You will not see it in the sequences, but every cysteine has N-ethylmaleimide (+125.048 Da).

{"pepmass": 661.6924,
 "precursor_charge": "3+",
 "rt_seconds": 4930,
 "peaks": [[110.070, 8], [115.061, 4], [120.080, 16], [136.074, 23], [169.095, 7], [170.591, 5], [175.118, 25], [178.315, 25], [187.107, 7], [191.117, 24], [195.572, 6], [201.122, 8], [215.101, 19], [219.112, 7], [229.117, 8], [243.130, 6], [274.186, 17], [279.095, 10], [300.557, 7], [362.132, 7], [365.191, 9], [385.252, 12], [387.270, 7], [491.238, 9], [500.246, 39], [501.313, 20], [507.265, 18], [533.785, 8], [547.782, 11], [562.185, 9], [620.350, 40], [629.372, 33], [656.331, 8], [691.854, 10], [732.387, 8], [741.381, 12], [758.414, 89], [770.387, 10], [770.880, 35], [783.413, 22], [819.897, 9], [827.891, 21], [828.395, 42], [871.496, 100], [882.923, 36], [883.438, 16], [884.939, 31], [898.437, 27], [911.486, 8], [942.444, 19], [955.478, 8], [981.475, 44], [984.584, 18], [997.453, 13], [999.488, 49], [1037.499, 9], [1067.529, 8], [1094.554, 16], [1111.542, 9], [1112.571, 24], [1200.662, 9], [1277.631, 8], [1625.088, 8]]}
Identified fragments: 175.118 y1, 274.186 y2, 387.270 y3, 501.313 y4, 629.372 y5, 758.414 y6, 871.496 y7, 984.584 y8, 1200.662 y10, 365.191 b3, 507.265 b5, 620.350 b6, 783.413 b7, 898.437 b8, 999.488 b9, 500.246 b9²⁺, 1112.571 b10, 741.381 y6-NH3, 981.475 b9-H2O, 491.238 b9-H2O²⁺, 1094.554 b10-H2O, 547.782 b10-H2O²⁺, 279.095 int YD, 110.070 imm. H, 136.074 imm. Y
Possible sequences:
  NHLAALYDTLLEQNLVR 99%
Mods: none; Elemental formula: C88H143N25O27; Bond coverage: 13 of 16; Order not shown by the fragments: N1-L3

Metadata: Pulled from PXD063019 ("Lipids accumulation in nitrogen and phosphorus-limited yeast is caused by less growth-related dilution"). The study covers Yarrowia lipolytica and Rhodotorula toruloides. Sample details: strain: IFO0880; material: cells; method: label-free data-dependent acquisition, Orbitrap Fusion Lumos. Cleavage enzyme: trypsin. Dissociation method: HCD.